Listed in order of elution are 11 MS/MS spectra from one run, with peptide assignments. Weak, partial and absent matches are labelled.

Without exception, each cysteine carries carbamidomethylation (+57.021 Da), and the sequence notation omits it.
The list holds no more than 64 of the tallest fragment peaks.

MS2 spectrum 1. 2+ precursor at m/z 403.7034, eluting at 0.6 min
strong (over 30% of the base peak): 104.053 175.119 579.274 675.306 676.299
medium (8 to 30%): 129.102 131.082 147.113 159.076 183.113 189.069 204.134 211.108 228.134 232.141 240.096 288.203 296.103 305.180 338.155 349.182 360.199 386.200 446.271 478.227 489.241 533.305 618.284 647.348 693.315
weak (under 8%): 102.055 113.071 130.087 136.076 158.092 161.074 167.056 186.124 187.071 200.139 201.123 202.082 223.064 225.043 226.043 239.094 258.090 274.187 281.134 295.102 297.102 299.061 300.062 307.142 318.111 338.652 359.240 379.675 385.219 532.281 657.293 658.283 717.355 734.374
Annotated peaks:
175.119: y1 +R
349.182: y3 +SS
478.227: y4 +E
579.274: y5 +T
693.315: y6 +N
228.134: b2 +LN
158.092: y1-NH3
281.134: y5-H2O++
675.306: y6-H2O
338.155: y6-H2O++
338.652: y6-NH3++
211.108: b2-NH3
200.139: a2
102.055: immonium E
Plausible peptides:
- LNTESSR | high
Precursor error: -0.9 ppm | Backbone bonds with an ion: 5 of 6 | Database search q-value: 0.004
Likely also present: MGEEQGR/2 at m/z 403.68, with b2 189.069, y2 232.141, b3 318.111, y3 360.199, y4 489.241, y5 618.284

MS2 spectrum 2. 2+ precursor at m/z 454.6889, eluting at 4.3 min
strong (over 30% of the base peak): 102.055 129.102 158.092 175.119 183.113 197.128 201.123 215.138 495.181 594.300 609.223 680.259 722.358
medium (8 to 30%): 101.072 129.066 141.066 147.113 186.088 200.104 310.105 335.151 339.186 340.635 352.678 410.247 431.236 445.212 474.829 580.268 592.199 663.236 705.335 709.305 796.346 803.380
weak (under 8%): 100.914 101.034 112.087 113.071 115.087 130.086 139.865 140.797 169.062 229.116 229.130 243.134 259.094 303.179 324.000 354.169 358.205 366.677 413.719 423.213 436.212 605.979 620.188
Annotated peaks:
175.119: y1 +R
335.151: y2 +C
495.181: y3 +C
609.223: y4 +N
680.259: y5 +A
340.635: y5++
229.116: b2 +EV
158.092: y1-NH3
592.199: y4-NH3
663.236: y5-NH3
102.055: a1
201.123: a2
112.087: immonium R-NH3
Plausible peptides:
- EVANCCR | high
Precursor error: -0.9 ppm | Backbone bonds with an ion: 5 of 6 | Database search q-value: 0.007

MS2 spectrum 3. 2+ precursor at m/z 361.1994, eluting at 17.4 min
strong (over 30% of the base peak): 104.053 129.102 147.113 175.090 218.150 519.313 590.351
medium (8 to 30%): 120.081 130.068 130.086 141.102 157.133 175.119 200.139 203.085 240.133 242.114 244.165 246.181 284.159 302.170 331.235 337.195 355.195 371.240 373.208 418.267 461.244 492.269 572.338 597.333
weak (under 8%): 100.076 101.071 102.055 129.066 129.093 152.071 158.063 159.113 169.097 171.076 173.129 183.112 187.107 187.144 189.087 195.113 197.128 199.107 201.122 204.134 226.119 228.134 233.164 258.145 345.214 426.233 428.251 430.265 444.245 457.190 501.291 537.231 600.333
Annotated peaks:
147.113: y1 +K
218.150: y2 +A
331.235: y3 +L
418.267: y4 +S
519.313: y5 +T
590.351: y6 +A
203.085: b2 +MA
129.102: y1-H2O
130.086: y1-NH3
200.139: y2-H2O
201.122: y2-NH3
572.338: y6-H2O
175.090: a2
171.076: internal TS-H2O
189.087: internal TS
284.159: internal TSL-H2O
302.170: internal TSL
373.208: internal ATSL
104.053: immonium M
Plausible peptides:
- MATSLAK | high
Precursor error: +0.3 ppm | Backbone bonds with an ion: 6 of 6 | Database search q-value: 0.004

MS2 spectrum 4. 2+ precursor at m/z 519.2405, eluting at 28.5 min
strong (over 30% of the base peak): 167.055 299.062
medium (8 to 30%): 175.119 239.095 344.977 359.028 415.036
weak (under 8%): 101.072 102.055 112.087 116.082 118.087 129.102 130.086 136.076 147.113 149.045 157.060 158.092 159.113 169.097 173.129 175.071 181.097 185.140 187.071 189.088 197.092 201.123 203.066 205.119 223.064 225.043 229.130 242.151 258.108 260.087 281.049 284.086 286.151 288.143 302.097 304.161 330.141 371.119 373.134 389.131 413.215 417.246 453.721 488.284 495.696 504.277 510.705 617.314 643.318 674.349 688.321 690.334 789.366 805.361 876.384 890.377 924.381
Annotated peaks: none
Plausible peptides: none found

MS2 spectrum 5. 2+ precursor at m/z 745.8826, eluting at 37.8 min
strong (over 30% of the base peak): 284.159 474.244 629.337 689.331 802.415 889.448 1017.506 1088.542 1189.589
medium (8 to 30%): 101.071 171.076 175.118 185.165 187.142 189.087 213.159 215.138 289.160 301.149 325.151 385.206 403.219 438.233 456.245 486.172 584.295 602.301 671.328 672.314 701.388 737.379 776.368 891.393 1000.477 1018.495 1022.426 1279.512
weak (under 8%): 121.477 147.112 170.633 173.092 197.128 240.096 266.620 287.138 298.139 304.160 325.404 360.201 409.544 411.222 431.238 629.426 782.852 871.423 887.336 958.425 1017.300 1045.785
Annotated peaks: none
Plausible peptides: unknown

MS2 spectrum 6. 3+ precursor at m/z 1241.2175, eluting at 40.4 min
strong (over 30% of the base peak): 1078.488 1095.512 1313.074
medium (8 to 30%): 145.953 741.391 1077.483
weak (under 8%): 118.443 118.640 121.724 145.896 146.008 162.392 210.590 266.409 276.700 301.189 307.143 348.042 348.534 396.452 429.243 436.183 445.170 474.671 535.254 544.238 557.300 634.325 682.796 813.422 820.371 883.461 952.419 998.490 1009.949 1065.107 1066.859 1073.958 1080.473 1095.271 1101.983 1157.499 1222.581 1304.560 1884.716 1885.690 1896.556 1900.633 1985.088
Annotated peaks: none
Plausible peptides: unknown

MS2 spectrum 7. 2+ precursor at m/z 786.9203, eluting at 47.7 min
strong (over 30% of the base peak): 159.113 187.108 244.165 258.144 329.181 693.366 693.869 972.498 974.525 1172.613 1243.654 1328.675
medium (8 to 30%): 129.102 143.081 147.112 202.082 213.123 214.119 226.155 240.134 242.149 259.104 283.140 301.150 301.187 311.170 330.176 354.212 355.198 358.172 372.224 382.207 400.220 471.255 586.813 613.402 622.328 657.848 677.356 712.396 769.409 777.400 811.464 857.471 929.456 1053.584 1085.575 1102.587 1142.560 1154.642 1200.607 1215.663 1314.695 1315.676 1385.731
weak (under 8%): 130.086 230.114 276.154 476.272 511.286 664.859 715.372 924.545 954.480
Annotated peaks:
147.112: y1 +K
244.165: y2 +P
372.224: y3 +Q
613.402: y5 +KL
857.471: y7 +ED
972.498: y8 +D
1085.575: y9 +L
1172.613: y10 +S
586.813: y10++
1243.654: y11 +A
622.328: y11++
1314.695: y12 +A
657.848: y12++
1385.731: y13 +A
693.366: y13++
187.108: b2 +SV
258.144: b3 +A
329.181: b4 +A
400.220: b5 +A
1200.607: b12
1328.675: b13 +Q
129.102: y1-H2O
130.086: y1-NH3
226.155: y2-H2O
354.212: y3-H2O
355.198: y3-NH3
954.480: y8-H2O
240.134: b3-H2O
311.170: b4-H2O
382.207: b5-H2O
159.113: a2
301.187: a4
143.081: internal AA
214.119: internal AAA
230.114: internal AAS
242.149: internal LQ
301.150: internal AAAS
693.869: y13++ 13C
Plausible peptides:
- SVAAASLDEDKLQPK at M+1 | high
Backbone bonds with an ion: 11 of 14
Likely also present: GSTSSTELVHVTVEK/2 at m/z 787.41, with y2 276.154, y4 476.272, y6 712.396, y7 811.464, y8 924.545, y10 1154.642

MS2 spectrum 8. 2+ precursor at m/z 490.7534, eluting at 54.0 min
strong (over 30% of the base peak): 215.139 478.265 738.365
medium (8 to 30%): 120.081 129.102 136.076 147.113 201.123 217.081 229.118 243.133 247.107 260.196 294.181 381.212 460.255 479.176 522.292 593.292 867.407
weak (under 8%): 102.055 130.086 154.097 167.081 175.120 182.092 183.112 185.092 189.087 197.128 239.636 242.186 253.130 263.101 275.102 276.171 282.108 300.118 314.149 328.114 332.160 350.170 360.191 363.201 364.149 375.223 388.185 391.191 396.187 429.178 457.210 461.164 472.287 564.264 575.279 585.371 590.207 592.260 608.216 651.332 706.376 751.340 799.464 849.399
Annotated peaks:
147.113: y1 +K
260.196: y2 +I
375.223: y3 +D
522.292: y4 +F
651.332: y5 +E
738.365: y6 +S
867.407: y7 +E
243.133: b2 +LE
129.102: y1-H2O
130.086: y1-NH3
242.186: y2-H2O
849.399: y7-H2O
215.139: a2
364.149: internal SEF
479.176: internal SEFD
102.055: immonium E
120.081: immonium F
Plausible peptides:
- LESEFDIK | high
Precursor error: +6.1 ppm | Backbone bonds with an ion: 7 of 7 | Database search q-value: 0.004

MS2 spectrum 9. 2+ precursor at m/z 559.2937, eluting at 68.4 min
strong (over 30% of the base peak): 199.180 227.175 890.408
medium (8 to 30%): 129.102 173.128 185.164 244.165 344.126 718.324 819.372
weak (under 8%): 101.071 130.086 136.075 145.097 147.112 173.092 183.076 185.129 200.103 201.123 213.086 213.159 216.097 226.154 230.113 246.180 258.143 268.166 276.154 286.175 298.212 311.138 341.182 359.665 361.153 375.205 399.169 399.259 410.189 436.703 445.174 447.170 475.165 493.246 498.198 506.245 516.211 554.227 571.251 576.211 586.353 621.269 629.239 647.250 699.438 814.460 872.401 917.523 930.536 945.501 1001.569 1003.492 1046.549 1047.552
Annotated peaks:
147.112: y1 +K
244.165: y2 +P
375.205: y3 +M
506.245: y4 +M
621.269: y5 +D
311.138: y5++
718.324: y6 +P
359.665: y6++
819.372: y7 +T
410.189: y7++
890.408: y8 +A
1003.492: y9 +I
227.175: b2 +LI
298.212: b3 +A
399.259: b4 +T
129.102: y1-H2O
130.086: y1-NH3
226.154: y2-H2O
872.401: y8-H2O
436.703: y8-H2O++
493.246: y9-H2O++
199.180: a2
145.097: internal AT-CO
173.092: internal AT
185.129: internal IA
213.086: internal PD
268.166: internal IAT-H2O
286.175: internal IAT
344.126: internal PDM
445.174: internal TPDM
475.165: internal PDMM
Plausible peptides:
- LIATPDMMPK at M+1 | high
Backbone bonds with an ion: 9 of 9

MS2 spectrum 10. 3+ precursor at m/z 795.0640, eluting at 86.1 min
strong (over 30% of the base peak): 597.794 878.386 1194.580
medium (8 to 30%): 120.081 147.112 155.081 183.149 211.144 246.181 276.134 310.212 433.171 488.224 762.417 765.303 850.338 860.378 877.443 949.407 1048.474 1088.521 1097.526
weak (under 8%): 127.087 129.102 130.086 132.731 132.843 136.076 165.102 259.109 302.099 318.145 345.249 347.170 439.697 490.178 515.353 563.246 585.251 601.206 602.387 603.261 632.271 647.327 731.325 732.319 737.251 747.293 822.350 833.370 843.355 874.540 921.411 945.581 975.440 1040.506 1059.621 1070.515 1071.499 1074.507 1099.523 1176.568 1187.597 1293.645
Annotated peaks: none
Plausible peptides: unidentified

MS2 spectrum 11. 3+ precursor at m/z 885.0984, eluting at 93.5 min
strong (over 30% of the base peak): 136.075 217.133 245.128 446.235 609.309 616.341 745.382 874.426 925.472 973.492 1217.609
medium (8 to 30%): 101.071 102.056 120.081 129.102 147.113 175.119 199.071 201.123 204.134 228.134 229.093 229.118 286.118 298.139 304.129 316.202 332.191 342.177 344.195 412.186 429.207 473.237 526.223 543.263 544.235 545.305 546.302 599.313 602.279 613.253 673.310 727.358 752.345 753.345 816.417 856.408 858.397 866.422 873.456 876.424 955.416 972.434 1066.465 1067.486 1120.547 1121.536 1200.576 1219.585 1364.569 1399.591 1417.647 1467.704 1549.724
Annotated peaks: none
Plausible peptides: none found

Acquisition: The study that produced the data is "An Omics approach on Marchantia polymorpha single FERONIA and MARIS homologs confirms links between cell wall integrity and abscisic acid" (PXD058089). Sampled organism(s): Marchantia polymorpha. The sample: run type: fraction series; material: thallus with rhizoids; pooled conditions: Tak-1, Tak-2, Mpfer-1, Mpmri-1; extract: strong cation exchange fractionation; fraction: SCX fraction 5. Protease used: trypsin. Instrument: Q Exactive Plus (fragmentation by HCD).